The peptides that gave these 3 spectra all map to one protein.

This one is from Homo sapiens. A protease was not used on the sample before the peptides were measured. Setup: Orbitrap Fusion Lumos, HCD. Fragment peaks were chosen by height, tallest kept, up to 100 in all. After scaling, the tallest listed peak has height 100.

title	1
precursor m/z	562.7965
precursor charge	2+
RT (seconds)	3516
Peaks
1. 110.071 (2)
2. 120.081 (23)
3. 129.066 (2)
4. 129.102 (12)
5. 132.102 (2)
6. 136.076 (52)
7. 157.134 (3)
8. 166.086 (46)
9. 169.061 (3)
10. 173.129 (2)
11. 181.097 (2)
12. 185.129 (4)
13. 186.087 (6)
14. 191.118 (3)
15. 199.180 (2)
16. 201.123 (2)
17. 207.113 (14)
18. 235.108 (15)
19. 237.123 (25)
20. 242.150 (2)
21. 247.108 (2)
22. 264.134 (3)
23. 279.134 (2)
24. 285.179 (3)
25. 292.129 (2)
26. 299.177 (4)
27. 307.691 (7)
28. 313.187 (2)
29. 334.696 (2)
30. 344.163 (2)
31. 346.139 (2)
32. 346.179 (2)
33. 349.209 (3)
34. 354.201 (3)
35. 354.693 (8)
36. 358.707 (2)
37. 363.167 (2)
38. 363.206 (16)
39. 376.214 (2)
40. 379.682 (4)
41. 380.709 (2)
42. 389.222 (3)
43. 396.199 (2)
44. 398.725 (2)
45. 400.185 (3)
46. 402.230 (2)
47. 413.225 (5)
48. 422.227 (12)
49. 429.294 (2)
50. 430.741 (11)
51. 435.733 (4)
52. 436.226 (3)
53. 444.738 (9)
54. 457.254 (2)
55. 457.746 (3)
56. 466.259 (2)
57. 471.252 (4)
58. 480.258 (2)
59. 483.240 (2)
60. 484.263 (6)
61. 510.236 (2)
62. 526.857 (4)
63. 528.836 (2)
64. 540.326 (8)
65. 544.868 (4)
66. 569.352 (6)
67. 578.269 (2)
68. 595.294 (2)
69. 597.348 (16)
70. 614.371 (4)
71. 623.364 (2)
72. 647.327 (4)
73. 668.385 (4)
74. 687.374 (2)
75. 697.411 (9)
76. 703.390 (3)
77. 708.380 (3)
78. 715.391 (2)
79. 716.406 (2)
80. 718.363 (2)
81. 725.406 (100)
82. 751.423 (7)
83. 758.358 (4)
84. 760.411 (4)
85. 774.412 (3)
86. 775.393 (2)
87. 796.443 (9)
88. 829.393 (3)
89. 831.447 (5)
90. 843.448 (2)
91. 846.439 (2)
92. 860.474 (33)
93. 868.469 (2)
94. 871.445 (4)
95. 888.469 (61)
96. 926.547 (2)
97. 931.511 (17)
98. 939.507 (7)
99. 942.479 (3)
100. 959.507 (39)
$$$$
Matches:
1. GQARALQYAF (prob. 99%)
Peaks accounted for:
120.081	Imm-F
136.076	Imm-Y
157.134	int. AL-CO
166.086	y1+
169.061	b2-NH3+
185.129	int. AL
186.087	b2+
207.113	int. YA-CO
235.108	int. YA
237.123	y2+
242.150	int. LQ
264.134	int. QY-CO
292.129	int. QY
299.177	b6++
313.187	int. ALQ
354.201	b7-H2O++
354.693	b7-NH3++
363.167	int. QYA
363.206	b7++
396.199	b4-NH3+
400.185	y3+
413.225	b4+
435.733	b8-H2O++
436.226	b8-NH3++
444.738	b8++
471.252	b9-H2O++
480.258	b9++
484.263	b5+
510.236	y4-H2O+
569.352	a6+
597.348	b6+
697.411	a7+
708.380	b7-NH3+
725.406	b7+
860.474	a8+
868.469	y7+
871.445	b8-NH3+
888.469	b8+
931.511	a9+
939.507	y8+
942.479	b9-NH3+
959.507	b9+

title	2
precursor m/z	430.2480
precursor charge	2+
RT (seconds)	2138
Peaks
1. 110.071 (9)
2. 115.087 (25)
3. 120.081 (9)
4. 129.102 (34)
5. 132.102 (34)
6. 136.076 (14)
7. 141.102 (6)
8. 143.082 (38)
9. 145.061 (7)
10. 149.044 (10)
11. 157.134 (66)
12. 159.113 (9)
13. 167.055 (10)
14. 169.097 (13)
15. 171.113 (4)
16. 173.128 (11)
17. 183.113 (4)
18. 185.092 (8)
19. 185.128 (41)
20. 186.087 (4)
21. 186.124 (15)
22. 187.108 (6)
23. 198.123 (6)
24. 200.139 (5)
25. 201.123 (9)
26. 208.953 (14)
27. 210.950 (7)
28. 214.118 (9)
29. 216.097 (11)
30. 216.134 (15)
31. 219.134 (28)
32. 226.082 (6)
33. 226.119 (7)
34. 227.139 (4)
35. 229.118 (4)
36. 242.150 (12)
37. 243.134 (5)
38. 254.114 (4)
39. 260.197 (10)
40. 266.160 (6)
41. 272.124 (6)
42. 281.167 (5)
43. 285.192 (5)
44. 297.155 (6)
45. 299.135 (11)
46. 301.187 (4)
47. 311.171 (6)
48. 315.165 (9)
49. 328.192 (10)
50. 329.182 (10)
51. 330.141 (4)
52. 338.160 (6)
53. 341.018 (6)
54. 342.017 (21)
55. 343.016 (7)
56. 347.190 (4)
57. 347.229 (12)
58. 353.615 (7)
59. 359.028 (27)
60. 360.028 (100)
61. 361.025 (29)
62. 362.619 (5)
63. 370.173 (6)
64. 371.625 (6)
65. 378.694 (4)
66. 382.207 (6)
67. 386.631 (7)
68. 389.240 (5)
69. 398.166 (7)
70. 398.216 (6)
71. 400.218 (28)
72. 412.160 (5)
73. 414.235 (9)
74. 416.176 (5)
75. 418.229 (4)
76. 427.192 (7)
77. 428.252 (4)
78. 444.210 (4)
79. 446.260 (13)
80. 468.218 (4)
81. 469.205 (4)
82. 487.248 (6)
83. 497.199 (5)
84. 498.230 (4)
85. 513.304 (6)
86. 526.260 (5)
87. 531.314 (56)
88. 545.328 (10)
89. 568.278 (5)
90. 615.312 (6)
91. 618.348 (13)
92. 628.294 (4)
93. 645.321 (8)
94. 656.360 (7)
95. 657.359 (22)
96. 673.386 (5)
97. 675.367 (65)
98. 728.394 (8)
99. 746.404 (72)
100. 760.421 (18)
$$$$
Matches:
1. LAGSPSSKL (prob. 99%)
Peaks accounted for:
132.102	y1+
157.134	a2+
185.128	b2+
216.097	int. AGS
242.150	b3+
254.114	int. SPS-H2O
260.197	y2+
266.160	y5++
272.124	int. SPS
301.187	a4+
311.171	b4-H2O+
329.182	b4+
347.229	y3+
400.218	int. PSSK
513.304	y5-H2O+
531.314	y5+
618.348	y6+
657.359	y7-H2O+
675.367	y7+
728.394	b8+
746.404	y8+

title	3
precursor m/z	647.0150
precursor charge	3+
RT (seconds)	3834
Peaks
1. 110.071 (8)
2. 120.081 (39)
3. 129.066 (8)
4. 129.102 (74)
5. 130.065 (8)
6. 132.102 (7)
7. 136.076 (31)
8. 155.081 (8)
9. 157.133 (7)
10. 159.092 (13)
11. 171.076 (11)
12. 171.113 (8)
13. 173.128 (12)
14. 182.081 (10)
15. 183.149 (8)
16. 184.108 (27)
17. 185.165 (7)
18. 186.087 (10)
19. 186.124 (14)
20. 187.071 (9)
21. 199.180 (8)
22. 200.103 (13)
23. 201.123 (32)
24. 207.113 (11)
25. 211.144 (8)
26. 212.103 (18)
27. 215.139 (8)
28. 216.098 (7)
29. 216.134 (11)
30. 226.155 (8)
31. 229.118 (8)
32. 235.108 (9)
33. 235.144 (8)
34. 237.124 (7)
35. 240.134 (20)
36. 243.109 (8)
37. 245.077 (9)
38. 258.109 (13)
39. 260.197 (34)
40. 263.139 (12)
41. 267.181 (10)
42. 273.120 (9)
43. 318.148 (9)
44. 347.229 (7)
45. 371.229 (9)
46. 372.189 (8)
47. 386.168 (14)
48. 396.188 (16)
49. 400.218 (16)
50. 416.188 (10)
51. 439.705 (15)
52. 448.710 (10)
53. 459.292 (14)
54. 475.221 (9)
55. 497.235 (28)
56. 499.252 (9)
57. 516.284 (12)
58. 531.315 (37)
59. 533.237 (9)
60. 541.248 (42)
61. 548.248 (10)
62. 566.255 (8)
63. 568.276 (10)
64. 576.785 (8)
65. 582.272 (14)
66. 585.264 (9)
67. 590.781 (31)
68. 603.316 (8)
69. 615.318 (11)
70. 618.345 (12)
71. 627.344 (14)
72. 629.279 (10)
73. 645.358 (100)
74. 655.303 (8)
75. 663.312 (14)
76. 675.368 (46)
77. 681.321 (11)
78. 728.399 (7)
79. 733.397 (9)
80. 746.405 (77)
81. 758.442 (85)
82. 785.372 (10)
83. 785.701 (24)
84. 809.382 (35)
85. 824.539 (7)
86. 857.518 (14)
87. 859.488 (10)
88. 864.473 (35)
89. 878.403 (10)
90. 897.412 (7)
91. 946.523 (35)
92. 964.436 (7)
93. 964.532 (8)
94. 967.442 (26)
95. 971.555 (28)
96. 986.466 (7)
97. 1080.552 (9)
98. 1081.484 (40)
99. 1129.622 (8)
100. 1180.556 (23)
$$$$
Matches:
1. NPPLKEWQSLAGSPSSKL (prob. 99%)
Peaks accounted for:
132.102	y1+
159.092	Imm-W
184.108	a2+
212.103	b2+
216.098	int. AGS
260.197	y2+
347.229	y3+
371.229	int. LKE
400.218	int. QSLA
531.315	y5+
618.345	y6+
675.368	y7+
728.399	y8-H2O+
746.405	y8+
859.488	y9+
864.473	y16++
946.523	y10+
1080.552	b9+

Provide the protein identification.
Peroxisomal bifunctional enzyme (EHHADH, Q08426).

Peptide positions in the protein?
GQARALQYAF (263-272), NPPLKEWQSLAGSPSSKL (706-723), LAGSPSSKL (715-723).

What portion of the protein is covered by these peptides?
Coverage: 28 of 723 residues, 4%.